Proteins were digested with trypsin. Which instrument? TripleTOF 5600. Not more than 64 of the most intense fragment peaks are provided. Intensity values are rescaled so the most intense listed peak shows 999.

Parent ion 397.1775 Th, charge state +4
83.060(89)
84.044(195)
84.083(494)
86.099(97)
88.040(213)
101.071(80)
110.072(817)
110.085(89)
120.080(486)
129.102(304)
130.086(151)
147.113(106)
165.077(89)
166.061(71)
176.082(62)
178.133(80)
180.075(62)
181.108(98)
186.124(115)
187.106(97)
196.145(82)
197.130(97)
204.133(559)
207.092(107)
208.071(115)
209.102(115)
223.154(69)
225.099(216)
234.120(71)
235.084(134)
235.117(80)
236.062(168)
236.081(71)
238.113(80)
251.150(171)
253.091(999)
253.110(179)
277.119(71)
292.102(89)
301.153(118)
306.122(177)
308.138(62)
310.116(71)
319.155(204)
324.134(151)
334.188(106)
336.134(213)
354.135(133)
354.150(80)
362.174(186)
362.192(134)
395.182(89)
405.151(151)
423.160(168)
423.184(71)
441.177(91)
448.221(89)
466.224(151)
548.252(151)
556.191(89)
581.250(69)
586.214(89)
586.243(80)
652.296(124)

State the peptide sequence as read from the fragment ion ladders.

For precursor m/z 397.1775 and charge 4+: neutral mass 1584.681 Da.

y ladder, read from the C-terminal end, beginning with water plus a proton (19.018):
y1 147.113: +128.095 = K
y2 204.133: +57.020 = G
y3 319.155: +115.022 = D
y4 466.224: +147.069 = F
y5 581.250: +115.026 = D
y6 652.296: +71.046 = A
From: last y ion; to: whole peptide (MH+); difference: 933.39 = a stretch that the mass alone does not identify

b series, read from the N-terminus, beginning at a proton (1.007):
b2 253.091: +252.084 = possibly D + H
b3 354.135: +101.044 = T
b4 441.177: +87.042 = S
b5 556.191: +115.014 = D

Given the precursor mass, the b ion at 556.191 and the y ion at 652.296 break bonds that are 378.21 apart: a stretch that the mass alone does not identify

Result: [252.084]TSD[378.21]ADFDGK, incomplete where a mass is shown.

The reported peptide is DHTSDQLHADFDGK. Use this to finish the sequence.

DH weighs 252.086, for the gap of 252.084.
QLH weighs 378.202, for the gap of 378.21.
The peptide's calculated mass is 1584.680 Da.

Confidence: 99%
Ion assignments: y1 at 147.113, y2 at 204.133, y3 at 319.155, y4 at 466.224, y5 at 581.250, y6 at 652.296, y7 2+ at 395.182, b2 at 253.091, b3 at 354.135, b4 at 441.177, b5 at 556.191, b11 3+ at 423.184, y1-H2O at 129.102, y1-NH3 at 130.086, y2-H2O at 186.124, y2-NH3 at 187.106, y3-H2O at 301.153, y4-H2O at 448.221, b2-H2O at 235.084, b3-H2O at 336.134, b4-H2O at 423.160, a1 at 88.040, a2 at 225.099, int(HA-CO) at 181.108, int(HA) at 209.102, int(LH-CO) at 223.154, int(LH) at 251.150, imm(Q-NH3) at 84.044, imm(L/I) at 86.099, imm(Q) at 101.071, imm(H) at 110.072, imm(F) at 120.080